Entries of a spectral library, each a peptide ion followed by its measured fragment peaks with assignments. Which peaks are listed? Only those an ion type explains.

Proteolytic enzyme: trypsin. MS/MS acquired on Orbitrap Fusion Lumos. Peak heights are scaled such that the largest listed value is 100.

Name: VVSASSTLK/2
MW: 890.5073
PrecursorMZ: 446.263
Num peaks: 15
129.102 30 y_1-H2O
130.086 8 y_1-NH3
147.113 29 y_1
171.150 87 a_2
199.145 23 b_2
246.108 3 int. SAS
258.147 3 int. VSA
260.198 13 y_2
361.245 5 y_3
448.278 5 y_4
535.310 10 y_5
606.347 9 y_6
693.378 100 y_7
774.435 4 y_8-H2O
792.444 15 y_8
Reliability: near certain, 99%

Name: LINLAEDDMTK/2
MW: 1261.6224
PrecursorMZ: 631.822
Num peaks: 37
129.102 5 y_1-H2O
130.086 2 y_1-NH3
147.113 6 y_1
157.134 1 int. LA-CO
185.129 2 int. LA
199.181 99 a_2
200.140 19 int. IN-CO
201.087 2 int. AE
227.176 31 b_2
228.135 20 int. IN
230.151 3 y_2-H2O
248.161 10 y_2
299.173 7 int. NLA
324.195 1 b_3-NH3
341.220 37 b_3
360.106 2 int. EDD
379.203 12 y_3
412.258 3 int. INLA
426.309 3 a_4
428.215 2 int. NLAE
431.143 5 int. AEDD
454.305 3 b_4
463.150 1 int. DDMT
494.230 14 y_4
591.252 2 y_5-H2O
609.258 15 y_5
720.290 6 y_6-H2O
738.300 31 y_6
791.326 3 y_7-H2O
809.337 81 y_7
904.412 2 y_8-H2O
922.422 32 y_8
1018.456 4 y_9-H2O
1019.439 17 y_9-NH3
1036.463 100 y_9
1132.518 3 y_10-NH3
1149.551 8 y_10
Reliability: near certain, 99%

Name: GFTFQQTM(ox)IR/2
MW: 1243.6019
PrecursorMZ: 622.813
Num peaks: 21
120.081 90 immonium F
175.119 31 y_1
177.102 51 a_2
205.098 35 b_2
288.135 34 b_3-H2O
288.203 13 y_2
306.146 29 b_3
387.701 16 y_6-H2O^2+
396.190 35 int. FTF
518.277 18 y_4-H2O
536.287 36 y_4
600.345 28 y_5-CH4SO
647.324 24 y_5-NH3
664.346 57 y_5
728.404 100 y_6-CH4SO
775.376 18 y_6-NH3
792.404 74 y_6
875.471 33 y_7-CH4SO
939.473 36 y_7
976.524 18 y_8-CH4SO
1040.519 17 y_8
Reliability: near certain, 99%

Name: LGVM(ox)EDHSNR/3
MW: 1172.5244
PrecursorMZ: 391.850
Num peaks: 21
110.071 53 immonium H
143.119 15 a_2
158.093 19 y_1-NH3
171.114 17 b_2
175.120 100 y_1
257.132 10 y_4^2+
289.159 14 y_2
314.647 12 y_5^2+
370.158 11 y_6-H2O^2+
376.197 38 y_3
420.685 50 y_7-CH4SO^2+
452.685 39 y_7^2+
498.731 50 y_9-CH4SO^2+
513.254 73 y_4
530.732 11 y_9^2+
531.234 11 y_9^2+ iso1
628.284 48 y_5
739.307 10 y_6-H2O
757.322 42 y_6
840.363 47 y_7-CH4SO
904.351 12 y_7
Reliability: near certain, 99%